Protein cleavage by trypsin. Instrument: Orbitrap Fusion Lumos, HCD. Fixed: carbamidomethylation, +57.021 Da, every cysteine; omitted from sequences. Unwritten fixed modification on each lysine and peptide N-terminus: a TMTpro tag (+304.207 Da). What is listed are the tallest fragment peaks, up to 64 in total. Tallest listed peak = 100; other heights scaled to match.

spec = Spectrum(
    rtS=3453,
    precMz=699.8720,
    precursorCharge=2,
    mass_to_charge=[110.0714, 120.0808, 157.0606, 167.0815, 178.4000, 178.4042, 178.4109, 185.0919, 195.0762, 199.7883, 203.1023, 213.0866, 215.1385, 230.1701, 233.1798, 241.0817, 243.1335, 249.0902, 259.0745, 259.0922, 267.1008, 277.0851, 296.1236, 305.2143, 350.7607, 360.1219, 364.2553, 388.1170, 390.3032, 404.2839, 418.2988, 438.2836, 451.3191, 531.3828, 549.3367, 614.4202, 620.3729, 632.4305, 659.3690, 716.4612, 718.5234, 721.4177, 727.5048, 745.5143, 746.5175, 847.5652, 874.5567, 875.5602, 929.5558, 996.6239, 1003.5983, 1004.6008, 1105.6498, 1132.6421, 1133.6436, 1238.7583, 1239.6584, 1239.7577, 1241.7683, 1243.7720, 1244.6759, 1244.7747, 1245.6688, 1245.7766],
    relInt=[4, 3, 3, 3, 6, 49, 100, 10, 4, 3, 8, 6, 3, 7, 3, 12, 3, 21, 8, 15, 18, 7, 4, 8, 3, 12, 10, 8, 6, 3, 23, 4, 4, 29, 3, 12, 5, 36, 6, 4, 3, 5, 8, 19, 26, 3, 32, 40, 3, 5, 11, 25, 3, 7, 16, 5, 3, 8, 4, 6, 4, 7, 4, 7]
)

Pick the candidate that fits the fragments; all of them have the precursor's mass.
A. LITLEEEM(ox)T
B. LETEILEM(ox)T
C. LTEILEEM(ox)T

Answer: A, LITLEEEM(ox)T. Matching b and y ions: 8 for A, 4 for B and 5 for C.

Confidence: almost certain
Assigned peaks: 203.1023: y2-CH4SO | 249.0902: y2-H2O | 267.1008: y2 | 305.2143: intact tag | 390.3032: a1 | 418.2988: b1 | 531.3828: b2 | 614.4202: b3-H2O | 632.4305: b3 | 727.5048: b4-H2O | 745.5143: b4 | 874.5567: b5 | 1003.5983: b6 | 1132.6421: b7